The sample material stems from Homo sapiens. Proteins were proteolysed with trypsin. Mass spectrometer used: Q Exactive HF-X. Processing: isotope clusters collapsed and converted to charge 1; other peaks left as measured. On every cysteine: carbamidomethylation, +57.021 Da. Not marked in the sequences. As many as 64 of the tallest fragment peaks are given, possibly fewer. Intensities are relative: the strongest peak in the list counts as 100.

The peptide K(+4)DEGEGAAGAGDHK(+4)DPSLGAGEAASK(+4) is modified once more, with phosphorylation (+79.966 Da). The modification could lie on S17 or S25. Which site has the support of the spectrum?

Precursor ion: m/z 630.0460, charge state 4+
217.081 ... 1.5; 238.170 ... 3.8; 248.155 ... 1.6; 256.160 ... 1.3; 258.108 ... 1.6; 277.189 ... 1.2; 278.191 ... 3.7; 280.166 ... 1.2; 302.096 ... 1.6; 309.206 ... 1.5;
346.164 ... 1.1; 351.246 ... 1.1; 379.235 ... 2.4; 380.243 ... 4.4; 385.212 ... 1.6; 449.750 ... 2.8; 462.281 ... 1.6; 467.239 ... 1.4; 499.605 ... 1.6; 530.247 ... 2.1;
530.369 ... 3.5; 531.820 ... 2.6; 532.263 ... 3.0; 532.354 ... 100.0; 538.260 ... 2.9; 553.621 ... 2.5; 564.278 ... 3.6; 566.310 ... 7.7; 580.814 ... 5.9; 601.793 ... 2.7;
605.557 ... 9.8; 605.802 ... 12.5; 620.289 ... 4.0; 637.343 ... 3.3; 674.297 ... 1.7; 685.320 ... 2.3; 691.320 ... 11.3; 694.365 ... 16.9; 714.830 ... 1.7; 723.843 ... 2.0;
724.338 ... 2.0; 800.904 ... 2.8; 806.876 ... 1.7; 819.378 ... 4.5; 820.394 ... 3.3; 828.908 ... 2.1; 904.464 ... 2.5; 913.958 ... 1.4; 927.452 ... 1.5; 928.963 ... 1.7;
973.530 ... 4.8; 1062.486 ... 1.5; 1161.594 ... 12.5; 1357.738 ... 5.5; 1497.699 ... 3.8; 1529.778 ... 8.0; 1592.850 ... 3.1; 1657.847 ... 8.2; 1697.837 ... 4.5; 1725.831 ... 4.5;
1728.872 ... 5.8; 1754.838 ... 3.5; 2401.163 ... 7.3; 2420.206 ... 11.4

Site: S17. Peptide: K(+4)DEGEGAAGAGDHK(+4)DPS(ph)LGAGEAASK(+4). Evidence: y4 at 380.243, y6 at 566.310 and y8 at 694.365. Fits S17. Does not fit S25.

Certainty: very strong
Ion assignments:
694.365  y8
605.802  precursor-H3PO4++++ isotope
691.320  b7
605.557  precursor-H3PO4++++
1657.847  y18-H3PO4
1529.778  y16-H3PO4
566.310  y6
1728.872  y19-H3PO4
1357.738  y14-H3PO4
973.530  y11-H3PO4
1725.831  b18-H3PO4
819.378  b9
380.243  y4
620.289  b6
238.170  y2
637.343  y7
800.904  y17-H3PO4++
723.843  b15++
724.338  b15++ isotope
674.297  b7-NH3
928.963  y21-H3PO4++
714.830  b15-H2O++
806.876  b17-H3PO4++
258.108  internal-EGA
385.212  internal-DHK(+4)
248.155  b2
1062.486  y23-NH3++
927.452  b20-H3PO4++
309.206  y3
346.164  b7++